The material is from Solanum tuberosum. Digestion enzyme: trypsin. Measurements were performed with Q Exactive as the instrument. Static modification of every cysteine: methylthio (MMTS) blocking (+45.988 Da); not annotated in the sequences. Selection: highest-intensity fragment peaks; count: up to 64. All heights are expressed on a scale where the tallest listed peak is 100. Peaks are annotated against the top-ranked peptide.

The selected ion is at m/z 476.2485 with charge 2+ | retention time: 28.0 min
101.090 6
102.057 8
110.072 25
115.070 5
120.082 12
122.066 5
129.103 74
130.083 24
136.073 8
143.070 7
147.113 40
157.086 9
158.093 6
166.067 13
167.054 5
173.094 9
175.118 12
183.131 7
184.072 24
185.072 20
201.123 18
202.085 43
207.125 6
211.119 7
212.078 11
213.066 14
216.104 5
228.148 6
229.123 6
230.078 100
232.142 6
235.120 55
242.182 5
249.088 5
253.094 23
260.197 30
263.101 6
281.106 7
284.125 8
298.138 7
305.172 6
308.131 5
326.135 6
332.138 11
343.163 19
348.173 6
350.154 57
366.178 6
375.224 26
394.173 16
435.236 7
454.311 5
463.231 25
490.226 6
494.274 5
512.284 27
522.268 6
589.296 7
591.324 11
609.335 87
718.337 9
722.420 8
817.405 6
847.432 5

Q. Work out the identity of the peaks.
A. 110.072 [immonium H], 129.103 [y1-18], 147.113 [y1], 202.085 [a2], 207.125 [int. PH-28], 230.078 [b2], 235.120 [int. PH], 253.094 [int. HD], 260.197 [y2], 305.172 [y5^2], 326.135 [b3-17], 343.163 [b3], 366.178 [int. HDL], 375.224 [y3], 463.231 [int. DIPH], 494.274 [y4-18], 512.284 [y4], 591.324 [y5-18], 609.335 [y5], 722.420 [y6]

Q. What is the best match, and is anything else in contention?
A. NDIPHDLK
Estimated confidence: confident, 99%

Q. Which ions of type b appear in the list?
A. b2 and b3.

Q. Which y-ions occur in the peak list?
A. y1, y2, y3, y4, y5 and y6.